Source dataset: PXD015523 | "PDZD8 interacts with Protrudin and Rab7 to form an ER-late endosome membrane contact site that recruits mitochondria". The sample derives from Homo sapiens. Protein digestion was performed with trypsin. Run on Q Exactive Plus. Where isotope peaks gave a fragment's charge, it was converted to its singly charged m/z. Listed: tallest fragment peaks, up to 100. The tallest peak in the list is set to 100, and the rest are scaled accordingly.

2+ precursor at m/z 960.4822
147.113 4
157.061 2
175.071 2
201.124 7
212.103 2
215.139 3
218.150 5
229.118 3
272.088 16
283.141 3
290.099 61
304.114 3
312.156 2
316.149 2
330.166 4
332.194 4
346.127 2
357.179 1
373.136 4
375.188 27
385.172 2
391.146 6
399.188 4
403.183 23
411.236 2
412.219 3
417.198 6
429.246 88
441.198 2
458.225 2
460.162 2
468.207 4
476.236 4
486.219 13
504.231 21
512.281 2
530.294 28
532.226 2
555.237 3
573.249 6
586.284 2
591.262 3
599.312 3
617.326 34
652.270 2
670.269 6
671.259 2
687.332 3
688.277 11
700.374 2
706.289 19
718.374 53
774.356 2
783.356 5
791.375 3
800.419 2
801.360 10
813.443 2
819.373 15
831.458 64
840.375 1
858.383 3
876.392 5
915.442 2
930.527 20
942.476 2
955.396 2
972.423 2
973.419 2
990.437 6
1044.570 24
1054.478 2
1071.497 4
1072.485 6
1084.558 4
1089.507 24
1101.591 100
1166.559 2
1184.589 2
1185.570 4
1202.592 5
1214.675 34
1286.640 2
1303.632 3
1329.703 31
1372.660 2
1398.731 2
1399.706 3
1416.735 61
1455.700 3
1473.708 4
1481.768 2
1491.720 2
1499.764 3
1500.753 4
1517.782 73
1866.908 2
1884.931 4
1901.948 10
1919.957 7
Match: SSDITSDLGNVLTSTPNAK
Est. probability: 0.99
Modifications: none
Elemental formula: C79H134N22O33
Mass error: +0.8 ppm
Share of listed intensity explained: 92%
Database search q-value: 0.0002
Measured neutral mass: 1918.950 Da
Order taken from the database: none
Peak identities:
ion	m/z
y1	147.11
b2-H2O	157.06
b2	175.07
y2-NH3	201.12
PN internal	212.10
IT internal	215.14
y2	218.15
DI internal	229.12
b3-H2O	272.09
PNA internal	283.14
b3	290.10
TSD internal	304.11
DIT-H2O internal	312.16
SDI internal	316.15
DIT internal	330.17
y3	332.19
a4	375.19
b4-H2O	385.17
b4	403.18
y4-H2O	411.24
y4-NH3	412.22
SDIT internal	417.20
y4	429.25
a5	476.24
b5-H2O	486.22
b5	504.23
y5-H2O	512.28
y5	530.29
b6-H2O	573.25
b6	591.26
y6-H2O	599.31
y6	617.33
b7-H2O	688.28
b7	706.29
y7	718.37
a8	791.38
b8-H2O	801.36
y8-H2O	813.44
b8	819.37
y8	831.46
b9-H2O	858.38
b9	876.39
y9	930.53
b10-H2O	972.42
b10-NH3	973.42
b10	990.44
y10	1044.57
b11-H2O	1071.50
b11-NH3	1072.49
y11-NH3	1084.56
b11	1089.51
y11	1101.59
b12-H2O	1184.59
b12-NH3	1185.57
b12	1202.59
y12	1214.68
b13	1303.63
y13	1329.70
b14-H2O	1372.66
y14-H2O	1398.73
y14-NH3	1399.71
y14	1416.74
b15-H2O	1473.71
b15	1491.72
y15-H2O	1499.76
y15-NH3	1500.75
y15	1517.78
precursor	1919.96